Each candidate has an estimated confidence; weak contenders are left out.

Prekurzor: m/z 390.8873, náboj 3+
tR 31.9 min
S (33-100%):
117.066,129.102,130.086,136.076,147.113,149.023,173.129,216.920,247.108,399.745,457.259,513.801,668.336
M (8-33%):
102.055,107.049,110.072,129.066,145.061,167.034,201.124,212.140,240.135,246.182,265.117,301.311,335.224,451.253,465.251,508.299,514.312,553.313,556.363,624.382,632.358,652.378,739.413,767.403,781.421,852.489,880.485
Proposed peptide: GSLDERPVAVK
Conf.: 0.99
Chemical formula: C50H87N15O17
Theoretical neutral mass: 1169.6404 Da
Precursor error: -0.3 ppm
Bond coverage: 6 of 10
Source protein: Bone morphogenetic protein receptor type-2 (Bmpr2, O35607)
Residues: 220-230
Organism: Mus musculus
Precursor neutral mass: 1169.640 Da
Residues the ladder does not order: G1-S2, R6-A9
Peak annotations: 147.113 = y1; 246.182 = y2; 335.224 = y6++; 399.745 = y7++; 457.259 = y8++; 513.801 = y9++; 145.061 = b2; 129.102 = y1-H2O; 130.086 = y1-NH3; 240.135 = b3-H2O; 117.066 = a2; 102.055 = Imm-E

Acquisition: This sample is of Mus musculus origin. Protease: trypsin. These are HCD spectra acquired on Q Exactive HF.